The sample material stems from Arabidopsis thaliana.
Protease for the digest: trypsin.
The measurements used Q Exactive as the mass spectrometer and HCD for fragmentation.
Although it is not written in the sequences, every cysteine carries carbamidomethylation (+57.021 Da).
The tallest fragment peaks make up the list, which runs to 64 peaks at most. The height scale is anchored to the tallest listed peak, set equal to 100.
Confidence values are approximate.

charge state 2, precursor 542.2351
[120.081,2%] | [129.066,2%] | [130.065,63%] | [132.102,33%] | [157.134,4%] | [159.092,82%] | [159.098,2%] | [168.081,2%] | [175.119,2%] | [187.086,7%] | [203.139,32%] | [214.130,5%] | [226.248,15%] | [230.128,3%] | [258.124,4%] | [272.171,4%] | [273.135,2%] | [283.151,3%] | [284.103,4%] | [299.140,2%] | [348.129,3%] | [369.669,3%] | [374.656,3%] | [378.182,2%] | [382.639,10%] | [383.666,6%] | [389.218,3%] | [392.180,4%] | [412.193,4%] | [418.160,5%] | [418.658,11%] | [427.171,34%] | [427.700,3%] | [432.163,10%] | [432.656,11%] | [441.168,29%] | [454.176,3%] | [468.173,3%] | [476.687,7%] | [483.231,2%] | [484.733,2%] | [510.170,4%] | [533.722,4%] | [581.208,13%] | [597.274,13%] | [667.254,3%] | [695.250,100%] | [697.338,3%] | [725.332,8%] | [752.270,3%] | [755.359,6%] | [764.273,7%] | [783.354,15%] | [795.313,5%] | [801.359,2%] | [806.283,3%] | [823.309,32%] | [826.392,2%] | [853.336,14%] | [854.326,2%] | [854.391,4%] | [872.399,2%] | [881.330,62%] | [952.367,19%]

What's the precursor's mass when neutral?
1082.456 Da [(m/z − 1.00728) × 2].

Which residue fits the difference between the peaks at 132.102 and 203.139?
Taking the difference yields 71.037, in agreement with alanine (A), residue mass 71.037.

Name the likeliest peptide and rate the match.
1. RGS(+79.97)EANWAL	secure, 99%

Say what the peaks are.
132.10 → y1
159.09 → immonium W
203.14 → y2
214.13 → b2
230.13 → internal-WA-CO
258.12 → internal-WA
283.15 → b3-H3PO4
299.14 → b6-H3PO4^2
348.13 → b6^2
389.22 → y3
392.18 → b7-H3PO4^2
412.19 → b4-H3PO4
427.70 → b8-H3PO4^2
432.16 → b7-H2O^2
432.66 → b7-NH3^2
441.17 → b7^2
468.17 → b8-NH3^2
476.69 → b8^2
483.23 → b5-H3PO4
510.17 → b4
533.72 → parent-NH3^2
581.21 → b5
597.27 → b6-H3PO4
667.25 → a6
695.25 → b6
783.35 → b7-H3PO4
853.34 → a7
854.39 → b8-H3PO4
881.33 → b7
952.37 → b8

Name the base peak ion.
m/z 695.250 corresponds to b6, i.e. the first 6 residues (RGSEAN), charge 1+.

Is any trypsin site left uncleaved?
Yes, 1: after R1.

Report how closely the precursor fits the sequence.
Calc. m/z 542.2346, error +0.9 ppm.